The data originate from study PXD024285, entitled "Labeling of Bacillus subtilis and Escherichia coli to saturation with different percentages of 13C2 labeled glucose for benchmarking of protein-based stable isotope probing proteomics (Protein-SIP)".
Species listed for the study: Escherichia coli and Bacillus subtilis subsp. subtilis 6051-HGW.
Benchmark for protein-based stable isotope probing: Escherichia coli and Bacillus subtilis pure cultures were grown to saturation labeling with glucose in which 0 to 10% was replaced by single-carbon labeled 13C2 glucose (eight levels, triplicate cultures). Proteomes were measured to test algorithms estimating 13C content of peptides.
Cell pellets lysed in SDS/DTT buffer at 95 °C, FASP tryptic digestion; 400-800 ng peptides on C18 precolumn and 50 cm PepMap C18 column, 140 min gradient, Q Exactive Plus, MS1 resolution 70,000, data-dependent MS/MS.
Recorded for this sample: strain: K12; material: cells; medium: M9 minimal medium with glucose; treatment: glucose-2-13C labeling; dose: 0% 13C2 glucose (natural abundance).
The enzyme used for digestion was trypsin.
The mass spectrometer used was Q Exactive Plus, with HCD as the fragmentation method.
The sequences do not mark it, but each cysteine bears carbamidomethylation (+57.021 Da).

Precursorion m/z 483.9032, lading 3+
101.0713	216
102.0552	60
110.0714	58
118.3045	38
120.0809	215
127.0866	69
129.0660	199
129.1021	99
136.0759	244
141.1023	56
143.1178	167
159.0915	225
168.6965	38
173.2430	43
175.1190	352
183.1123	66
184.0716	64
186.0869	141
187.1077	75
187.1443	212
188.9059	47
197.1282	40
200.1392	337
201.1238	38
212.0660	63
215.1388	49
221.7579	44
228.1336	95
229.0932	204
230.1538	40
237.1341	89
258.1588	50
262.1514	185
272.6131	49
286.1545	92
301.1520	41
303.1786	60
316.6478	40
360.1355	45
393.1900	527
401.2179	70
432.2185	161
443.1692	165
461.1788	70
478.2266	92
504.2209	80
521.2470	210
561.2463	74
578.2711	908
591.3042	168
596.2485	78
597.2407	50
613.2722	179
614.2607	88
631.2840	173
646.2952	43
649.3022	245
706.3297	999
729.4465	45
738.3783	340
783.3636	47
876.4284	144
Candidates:
1. NNMTIGIGAGQMSR (prob. 0.99)
Chemical formula: C57H100N20O20S2
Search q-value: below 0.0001
Order taken from the database: none
Marked peaks:
101.0713	216 imm(Q)
102.0552	60 none
110.0714	58 none
118.3045	38 none
120.0809	215 none
127.0866	69 none
129.0660	199 GA internal
129.1021	99 none
136.0759	244 none
141.1023	56 none
143.1178	167 none
159.0915	225 none
168.6965	38 none
173.2430	43 none
175.1190	352 y1
183.1123	66 none
184.0716	64 none
186.0869	141 GQ internal
187.1077	75 none
187.1443	212 TI-CO internal
188.9059	47 none
197.1282	40 TI-H2O internal
200.1392	337 none
201.1238	38 none
212.0660	63 b2-NH3
215.1388	49 TI internal
221.7579	44 none
228.1336	95 GIG internal
229.0932	204 b2
230.1538	40 none
237.1341	89 none
258.1588	50 none
262.1514	185 y2
272.6131	49 none
286.1545	92 none
301.1520	41 none
303.1786	60 none
316.6478	40 y6-NH3^2
360.1355	45 b3
393.1900	527 y3
401.2179	70 none
432.2185	161 none
443.1692	165 b4-H2O
461.1788	70 b4
478.2266	92 precursor-NH3^3
504.2209	80 y4-NH3
521.2470	210 y4
561.2463	74 y5-NH3
578.2711	908 y5
591.3042	168 none
596.2485	78 none
597.2407	50 none
613.2722	179 b6-H2O
614.2607	88 b6-NH3
631.2840	173 b6
646.2952	43 none
649.3022	245 y6
706.3297	999 y7
729.4465	45 none
738.3783	340 none
783.3636	47 none
876.4284	144 y9